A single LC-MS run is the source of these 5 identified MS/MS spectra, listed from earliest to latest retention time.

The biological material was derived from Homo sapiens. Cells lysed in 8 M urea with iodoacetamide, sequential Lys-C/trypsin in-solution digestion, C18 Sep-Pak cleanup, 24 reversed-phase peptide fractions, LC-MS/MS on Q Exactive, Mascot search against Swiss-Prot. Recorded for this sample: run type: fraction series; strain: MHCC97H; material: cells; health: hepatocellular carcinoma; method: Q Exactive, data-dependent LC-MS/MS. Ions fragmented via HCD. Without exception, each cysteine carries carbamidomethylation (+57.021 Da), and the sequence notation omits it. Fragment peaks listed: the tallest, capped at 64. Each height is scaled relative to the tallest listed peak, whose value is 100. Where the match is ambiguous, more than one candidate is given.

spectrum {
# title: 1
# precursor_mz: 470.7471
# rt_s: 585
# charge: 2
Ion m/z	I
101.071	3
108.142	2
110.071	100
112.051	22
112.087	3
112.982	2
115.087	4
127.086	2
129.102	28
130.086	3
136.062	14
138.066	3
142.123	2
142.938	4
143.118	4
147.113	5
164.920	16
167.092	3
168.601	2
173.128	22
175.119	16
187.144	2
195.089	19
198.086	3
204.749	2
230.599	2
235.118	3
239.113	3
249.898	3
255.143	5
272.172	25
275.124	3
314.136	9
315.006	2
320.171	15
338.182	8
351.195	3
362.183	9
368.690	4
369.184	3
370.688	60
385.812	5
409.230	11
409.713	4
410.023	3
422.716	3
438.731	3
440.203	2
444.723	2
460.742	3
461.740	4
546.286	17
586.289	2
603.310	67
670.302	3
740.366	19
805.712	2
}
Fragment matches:
175.12	y1+ +R
272.17	y2+ +P
409.23	y3+ +H
546.29	y4+ +H
603.31	y5+ +G
740.37	y6+ +H
370.69	y6++
338.18	b3+ +SLH
255.14	y2-NH3+
586.29	y5-NH3+
320.17	b3-H2O+
173.13	a2+
461.74	precursor-H2O++
167.09	internal-HG-CO
195.09	internal-HG
235.12	internal-HP
275.12	internal-HH
110.07	H immonium
112.09	R-NH3 immonium
Candidate peptides:
1. SLHGHHPR | 99%
Formula: C40H61N17O10
Monoisotopic mass: 939.4787 Da
Explained intensity: 68%
Cleavages seen: 6 of 7
Protein match: E3 ubiquitin-protein ligase RNF31 (RNF31, Q96EP0)

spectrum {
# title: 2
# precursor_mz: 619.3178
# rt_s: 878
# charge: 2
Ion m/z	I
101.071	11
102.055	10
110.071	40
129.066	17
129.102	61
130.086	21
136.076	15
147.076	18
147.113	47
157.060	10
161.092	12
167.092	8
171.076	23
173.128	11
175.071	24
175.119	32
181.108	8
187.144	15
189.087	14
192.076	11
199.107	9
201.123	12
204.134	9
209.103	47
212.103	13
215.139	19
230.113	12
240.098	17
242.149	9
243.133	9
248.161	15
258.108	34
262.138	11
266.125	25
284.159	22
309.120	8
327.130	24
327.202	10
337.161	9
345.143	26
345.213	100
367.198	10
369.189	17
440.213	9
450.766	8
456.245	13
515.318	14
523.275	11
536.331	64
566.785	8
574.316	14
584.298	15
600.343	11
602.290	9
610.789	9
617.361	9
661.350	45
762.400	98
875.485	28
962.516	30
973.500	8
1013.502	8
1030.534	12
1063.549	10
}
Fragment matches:
147.11	y1+ +K
248.16	y2+ +T
345.21	y3+ +P
574.32	y5+ +TQ
661.35	y6+ +S
762.40	y7+ +T
875.49	y8+ +L
962.52	y9+ +S
1063.55	y10+ +T
175.07	b2+ +SS
129.10	y1-H2O+
130.09	y1-NH3+
327.20	y3-H2O+
456.25	y4-NH3+
523.28	y10-H2O++
157.06	b2-H2O+
258.11	b3-H2O+
345.14	b4-H2O+
147.08	a2+
161.09	internal-ST-CO
171.08	internal-ST-H2O
173.13	internal-SL-CO
187.14	internal-LT-CO
189.09	internal-ST
199.11	internal-PT
201.12	internal-SL
212.10	internal-TQ-H2O
215.14	internal-LT
230.11	internal-TQ
101.07	Q immonium
Candidate peptides:
1. SSTSLTSTQPTK | 99%
Formula: C50H88N14O22
Monoisotopic mass: 1236.6198 Da
Explained intensity: 59%
Cleavages seen: 9 of 11
Protein match: Nuclear pore complex protein Nup214 (NUP214, P35658)

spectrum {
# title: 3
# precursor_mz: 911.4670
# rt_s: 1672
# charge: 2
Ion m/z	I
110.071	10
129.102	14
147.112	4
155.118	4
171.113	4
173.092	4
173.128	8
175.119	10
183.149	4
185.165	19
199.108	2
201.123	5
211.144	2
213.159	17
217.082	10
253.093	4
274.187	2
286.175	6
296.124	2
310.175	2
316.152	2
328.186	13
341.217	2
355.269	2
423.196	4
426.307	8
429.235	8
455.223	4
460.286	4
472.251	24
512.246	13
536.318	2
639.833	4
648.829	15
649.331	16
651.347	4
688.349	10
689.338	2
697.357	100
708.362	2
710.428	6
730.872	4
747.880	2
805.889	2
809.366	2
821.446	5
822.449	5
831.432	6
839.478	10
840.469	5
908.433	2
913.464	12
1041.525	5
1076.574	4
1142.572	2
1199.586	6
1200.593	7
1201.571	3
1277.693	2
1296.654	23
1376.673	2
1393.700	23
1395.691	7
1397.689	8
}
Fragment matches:
175.12	y1+ +R
274.19	y2+ +V
460.29	y4+ +SV
710.43	y6+ +HL
839.48	y7+ +E
1041.53	y9+ +SD
1142.57	y10+ +T
1199.59	y11+ +G
1296.65	y12+ +P
648.83	y12++
1393.70	y13+ +P
697.36	y13++
747.88	y14++ +T
213.16	b2+ +IV
328.19	b3+ +D
429.24	b4+ +T
822.45	y7-NH3+
639.83	y12-H2O++
1376.67	y13-NH3+
688.35	y13-H2O++
310.18	b3-H2O+
185.17	a2+
171.11	internal-TP-CO
173.13	internal-LS-CO
199.11	internal-TP
201.12	internal-LS
217.08	internal-DT
286.18	internal-SVV
316.15	internal-VDT
110.07	H immonium
649.33	y12++ M+1
1200.59	y11+ M+1
Candidate peptides:
1. IVDTPPGTSDEHLSVVR | 99%
Formula: C78H128N22O28
Monoisotopic mass: 1820.9268 Da
Explained intensity: 68%
Cleavages seen: 12 of 16
Protein match: Cytosolic Fe-S cluster assembly factor NUBP1 (NUBP1, P53384)

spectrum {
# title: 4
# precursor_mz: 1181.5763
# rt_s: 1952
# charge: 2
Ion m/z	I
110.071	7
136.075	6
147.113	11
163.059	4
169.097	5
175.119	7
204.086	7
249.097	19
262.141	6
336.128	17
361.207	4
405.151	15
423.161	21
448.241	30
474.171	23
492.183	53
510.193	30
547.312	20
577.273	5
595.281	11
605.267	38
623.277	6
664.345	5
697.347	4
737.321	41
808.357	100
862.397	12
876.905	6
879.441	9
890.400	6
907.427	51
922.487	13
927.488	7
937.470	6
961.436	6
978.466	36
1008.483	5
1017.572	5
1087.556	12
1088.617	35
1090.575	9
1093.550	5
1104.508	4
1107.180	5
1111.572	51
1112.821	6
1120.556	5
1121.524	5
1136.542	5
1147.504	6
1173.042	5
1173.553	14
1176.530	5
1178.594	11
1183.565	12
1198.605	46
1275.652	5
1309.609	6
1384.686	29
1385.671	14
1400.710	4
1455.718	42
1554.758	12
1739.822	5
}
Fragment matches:
147.11	y1+ +K
262.14	y2+ +D
361.21	y3+ +V
448.24	y4+ +S
547.31	y5+ +V
927.49	y9+
1111.57	y11+ +PS
1198.61	y12+ +S
1384.69	y13+ +W
1455.72	y14+ +A
249.10	b2+ +[Gln->pyro-Glu]-QH
336.13	b3+ +S
423.16	b4+ +S
510.19	b5+ +S
623.28	b6+ +I
737.32	b7+ +N
808.36	b8+ +A
907.43	b9+ +V
978.47	b10+ +A
405.15	b4-H2O+
492.18	b5-H2O+
605.27	b6-H2O+
890.40	b9-NH3+
961.44	b10-NH3+
595.28	a6+
110.07	H immonium
Candidate peptides:
1. [Gln->pyro-Glu]-QHSSSINAVAWSPSGSHVVSVDK | 99%
Formula: C102H156N30O35
Monoisotopic mass: 2361.1349 Da
Explained intensity: 69%
Cleavages seen: 17 of 22
Protein match: Autophagy-related protein 16-1 (ATG16L1, Q676U5)

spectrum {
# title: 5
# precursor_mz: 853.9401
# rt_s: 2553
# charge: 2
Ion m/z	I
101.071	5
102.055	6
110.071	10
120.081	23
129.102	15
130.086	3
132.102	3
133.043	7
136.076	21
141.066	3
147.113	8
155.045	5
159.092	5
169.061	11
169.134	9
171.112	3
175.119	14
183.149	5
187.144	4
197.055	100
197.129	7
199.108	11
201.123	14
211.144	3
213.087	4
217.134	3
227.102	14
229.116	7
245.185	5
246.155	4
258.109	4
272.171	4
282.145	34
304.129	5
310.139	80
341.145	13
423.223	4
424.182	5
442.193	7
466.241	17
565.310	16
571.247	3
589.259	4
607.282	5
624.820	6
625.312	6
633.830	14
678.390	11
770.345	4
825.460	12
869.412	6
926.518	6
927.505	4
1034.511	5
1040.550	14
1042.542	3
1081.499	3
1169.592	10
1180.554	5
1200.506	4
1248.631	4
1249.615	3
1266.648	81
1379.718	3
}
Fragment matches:
175.12	y1+ +R
246.16	y2+ +A
466.24	y4+ +GY
565.31	y5+ +V
678.39	y6+ +I
825.46	y7+ +F
926.52	y8+ +T
1040.55	y9+ +N
1169.59	y10+ +E
1266.65	y11+ +P
633.83	y11++
1379.72	y12+ +L
1248.63	y11-H2O+
1249.62	y11-NH3+
624.82	y11-H2O++
625.31	y11-NH3++
197.06	b2-H2O+
310.14	b3-H2O+
423.22	b4-H2O+
171.11	internal-GL
183.15	internal-LP-CO
199.11	internal-PE-CO
211.14	internal-LP
227.10	internal-PE
341.15	internal-PEN
442.19	internal-PENT
589.26	internal-PENTF
102.06	E immonium
120.08	F immonium
136.08	Y immonium
Candidate peptides:
1. [Acetyl]-DGLLPENTFIVGYAR | 99%
Formula: C78H119N19O24
Monoisotopic mass: 1705.8675 Da
Explained intensity: 70%
Cleavages seen: 11 of 14
Protein match: Glucose-6-phosphate 1-dehydrogenase (G6PD, P11413)